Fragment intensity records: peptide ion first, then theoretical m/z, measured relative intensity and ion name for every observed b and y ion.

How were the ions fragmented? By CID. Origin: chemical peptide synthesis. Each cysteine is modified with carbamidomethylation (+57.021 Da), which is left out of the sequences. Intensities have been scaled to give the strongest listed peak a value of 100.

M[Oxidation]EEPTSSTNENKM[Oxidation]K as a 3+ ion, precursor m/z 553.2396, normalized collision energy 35
```
1) 211.625;1 y3^2
2) 268.647;1 y4^2
3) 277.085;9 b2
4) 294.148;1 y2
5) 333.168;1 y5^2
6) 390.189;1 y6^2
7) 406.128;18 b3
8) 422.243;1 y3
9) 484.229;2 y8^2
10) 503.181;1 b4
11) 527.745;3 y9^2
12) 536.286;2 y4
13) 578.269;3 y10^2
14) 604.228;1 b5
15) 626.796;100 y11^2
16) 665.329;1 y5
17) 682.785;21 b12^2
18) 691.260;39 b6
19) 691.317;39 y12^2
20) 755.838;10 y13^2
21) 756.303;10 b13^2
22) 778.292;1 b7
23) 779.372;1 y6
24) 879.340;1 b8
25) 880.419;1 y7
26) 967.451;1 y8
27) 993.383;1 b9
28) 1054.483;1 y9
29) 1122.426;1 b10
30) 1155.531;1 y10
31) 1236.469;1 b11
32) 1364.563;1 b12
```

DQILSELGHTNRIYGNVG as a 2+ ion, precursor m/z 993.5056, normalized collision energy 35
```
1) 289.151;1 y3
2) 346.172;1 y4
3) 357.177;5 b3
4) 470.261;3 b4
5) 497.254;1 b9^2
6) 497.259;1 y9^2
7) 509.235;3 y5
8) 557.293;2 b5
9) 594.299;1 y11^2
10) 622.320;2 y6
11) 682.849;12 b12^2
12) 686.336;4 b6
13) 715.363;2 y13^2
14) 739.392;13 b13^2
15) 758.879;4 y14^2
16) 778.421;6 y7
17) 799.420;5 b7
18) 815.421;10 y15^2
19) 820.923;36 b14^2
20) 849.434;10 b15^2
21) 856.441;5 b8
22) 871.963;10 y16^2
23) 892.464;14 y8
24) 906.455;36 b16^2
25) 935.992;23 y17^2
26) 955.990;100 b17^2
27) 993.500;1 b9
28) 993.511;1 y9
29) 1094.548;6 b10
30) 1130.570;16 y10
31) 1187.592;32 y11
32) 1208.591;3 b11
33) 1300.676;15 y12
34) 1364.692;5 b12
35) 1429.718;6 y13
36) 1477.776;11 b13
37) 1516.750;11 y14
38) 1629.834;4 y15
39) 1640.839;2 b14
40) 1697.861;1 b15
41) 1742.918;1 y16
```

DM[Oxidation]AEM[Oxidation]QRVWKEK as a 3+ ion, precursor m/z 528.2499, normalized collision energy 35
```
1) 263.070;9 b2
2) 276.155;1 y2
3) 334.107;2 b3
4) 345.203;1 y5^2
5) 404.250;1 y3
6) 423.253;2 y6^2
7) 447.676;2 b7^2
8) 463.149;2 b4
9) 487.283;3 y7^2
10) 497.210;2 b8^2
11) 560.800;7 y8^2
12) 590.250;2 b9^2
13) 590.330;2 y4
14) 610.185;1 b5
15) 625.322;20 y9^2
16) 654.297;1 b10^2
17) 660.840;100 y10^2
18) 689.398;1 y5
19) 718.818;2 b11^2
20) 734.358;1 y11^2
21) 738.243;1 b6
22) 845.499;1 y6
23) 894.344;1 b7
24) 993.413;1 b8
25) 1179.492;1 b9
```